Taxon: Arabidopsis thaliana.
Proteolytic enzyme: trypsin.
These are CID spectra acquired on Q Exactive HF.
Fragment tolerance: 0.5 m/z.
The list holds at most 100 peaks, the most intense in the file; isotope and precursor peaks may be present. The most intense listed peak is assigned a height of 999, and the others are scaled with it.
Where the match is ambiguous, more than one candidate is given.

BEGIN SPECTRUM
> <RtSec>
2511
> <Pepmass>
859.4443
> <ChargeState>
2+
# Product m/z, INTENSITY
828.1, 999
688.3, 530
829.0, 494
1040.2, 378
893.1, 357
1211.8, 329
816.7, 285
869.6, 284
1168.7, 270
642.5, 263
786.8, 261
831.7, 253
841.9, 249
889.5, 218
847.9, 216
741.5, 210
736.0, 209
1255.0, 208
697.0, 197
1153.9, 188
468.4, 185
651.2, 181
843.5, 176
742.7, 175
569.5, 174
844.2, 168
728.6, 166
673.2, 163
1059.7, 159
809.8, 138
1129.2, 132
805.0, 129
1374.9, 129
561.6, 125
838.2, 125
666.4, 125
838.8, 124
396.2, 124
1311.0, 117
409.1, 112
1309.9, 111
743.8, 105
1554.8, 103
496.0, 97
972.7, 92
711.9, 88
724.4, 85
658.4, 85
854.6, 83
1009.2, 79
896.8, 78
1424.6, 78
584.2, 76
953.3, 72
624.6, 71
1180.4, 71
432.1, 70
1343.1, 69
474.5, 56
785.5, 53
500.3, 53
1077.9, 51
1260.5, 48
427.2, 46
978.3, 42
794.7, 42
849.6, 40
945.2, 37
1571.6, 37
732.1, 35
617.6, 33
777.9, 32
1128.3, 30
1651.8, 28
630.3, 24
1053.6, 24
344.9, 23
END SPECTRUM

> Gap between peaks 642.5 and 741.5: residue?
Difference 99.0, in line with valine (V) (residue mass 99.1).

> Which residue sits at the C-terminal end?
Residue: lysine (K).

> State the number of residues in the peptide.
A total of 16 residues.

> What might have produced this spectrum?
TKDIALVSSHSAVM(+15.99)DK
Estimated probability: 0.90

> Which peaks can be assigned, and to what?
[(409.1, "y3"), (666.4, "y6"), (1260.5, "y12"), (642.5, "b6"), (741.5, "b7"), (1309.9, "b13"), (1571.6, "b15"), (785.5, "y7-H2O"), (724.4, "b7-NH3"), (1554.8, "b15-NH3")]

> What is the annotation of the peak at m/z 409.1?
The ion y3 gives the peak at m/z 409.1; it corresponds to the last 3 residues (MDK), charge 1+.

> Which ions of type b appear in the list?
b6, b7, b13 and b15.

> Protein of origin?
Flocculation protein (DUF1296) (At3g07660, Q0WUY5), residues 136 to 151 (not unique: other genes encoding it, 3).